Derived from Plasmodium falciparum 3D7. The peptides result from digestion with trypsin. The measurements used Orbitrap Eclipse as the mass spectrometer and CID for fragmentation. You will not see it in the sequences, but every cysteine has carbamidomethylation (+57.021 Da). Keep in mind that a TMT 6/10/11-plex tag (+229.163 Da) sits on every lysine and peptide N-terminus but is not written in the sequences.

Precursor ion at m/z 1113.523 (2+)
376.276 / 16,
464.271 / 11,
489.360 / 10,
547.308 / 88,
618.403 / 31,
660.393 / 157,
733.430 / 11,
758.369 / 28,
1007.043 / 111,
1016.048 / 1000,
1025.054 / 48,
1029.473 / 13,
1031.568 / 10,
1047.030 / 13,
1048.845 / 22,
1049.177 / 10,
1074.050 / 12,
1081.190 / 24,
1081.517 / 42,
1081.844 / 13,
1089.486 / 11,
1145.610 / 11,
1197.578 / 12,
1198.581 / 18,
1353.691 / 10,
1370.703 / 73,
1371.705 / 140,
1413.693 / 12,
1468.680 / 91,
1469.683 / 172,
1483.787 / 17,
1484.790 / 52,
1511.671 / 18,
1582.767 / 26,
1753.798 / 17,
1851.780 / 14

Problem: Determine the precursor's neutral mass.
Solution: Computed: 2225.031 Da. Method: (m/z − 1.00728) × 2.

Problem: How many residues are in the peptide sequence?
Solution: Number of residues: 14.

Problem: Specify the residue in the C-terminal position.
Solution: Lysine, K.

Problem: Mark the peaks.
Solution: y1 (376.276) | b2 (464.271) | y2 (489.360) | b3-H3PO4 (547.308) | y3 (618.403) | b4-H3PO4 (660.393) | y4 (733.430) | b4 (758.369) | y6 (1029.473) | b8 (1197.578) | y10-H3PO4 (1370.703) | y10 (1468.680) | y11-H3PO4 (1483.787)

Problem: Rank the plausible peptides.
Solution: SFT(ph)LPENVS(ph)EDEIK, 0.85; or S(ph)FTLPENVS(ph)EDEIK, 0.10
These differ only in where the modification sits.

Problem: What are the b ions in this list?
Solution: b2, b4 and b8.